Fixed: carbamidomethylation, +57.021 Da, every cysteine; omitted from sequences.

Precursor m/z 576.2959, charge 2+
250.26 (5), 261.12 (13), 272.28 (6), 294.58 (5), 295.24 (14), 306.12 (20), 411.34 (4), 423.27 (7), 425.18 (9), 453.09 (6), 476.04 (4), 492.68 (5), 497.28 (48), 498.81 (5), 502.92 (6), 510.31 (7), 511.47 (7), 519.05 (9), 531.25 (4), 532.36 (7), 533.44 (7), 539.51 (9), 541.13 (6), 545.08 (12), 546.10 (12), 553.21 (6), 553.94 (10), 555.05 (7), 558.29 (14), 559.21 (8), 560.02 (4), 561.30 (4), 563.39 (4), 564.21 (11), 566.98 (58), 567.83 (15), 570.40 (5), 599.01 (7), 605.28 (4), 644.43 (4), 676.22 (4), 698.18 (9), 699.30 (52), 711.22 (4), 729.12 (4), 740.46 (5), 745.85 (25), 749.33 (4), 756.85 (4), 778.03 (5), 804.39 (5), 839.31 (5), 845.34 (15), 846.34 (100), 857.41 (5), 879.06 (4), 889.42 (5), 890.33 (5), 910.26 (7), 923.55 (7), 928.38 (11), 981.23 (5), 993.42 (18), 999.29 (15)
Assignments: 295.24 is y3 | 423.27 is y4 | 570.40 is y5 | 699.30 is y6 | 846.34 is y7 | 993.42 is y8 | 497.28 is y8^2+ | 306.12 is b3 | 453.09 is b4 | 857.41 is b7 | 928.38 is b8 | 999.29 is b9 | 553.21 is y5-NH3 | 564.21 is b5-H2O | 711.22 is b6-H2O | 839.31 is b7-H2O | 910.26 is b8-H2O | 425.18 is a4 | 566.98 is prec-H2O^2+
Proposed peptide: TGFFEFQAAK(+6)
Confidence: high, 99%
Mods: a heavy SILAC label on K10
Calculated monoisotopic mass: 1150.5754 Da
Error: +1.6 ppm
Bond coverage: 8 of 9
Protein match: Leucine--tRNA ligase, cytoplasmic (Lars1, Q8BMJ2)
Organism: Mus musculus
Precursor neutral mass: 1150.577 Da
Order not fixed by the main ion series: T1-G2

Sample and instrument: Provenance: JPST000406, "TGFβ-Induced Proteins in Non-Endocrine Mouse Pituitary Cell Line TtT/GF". Species: Mus musculus. Experimental condition: strain: TtT/GF; material: cultured cells; silac mix: vehicle (light) and TGFβ (heavy); fraction: fraction 9. The protease here was trypsin. Acquired on LTQ Orbitrap. Low-resolution MS/MS; allow 0.5 m/z on fragment masses.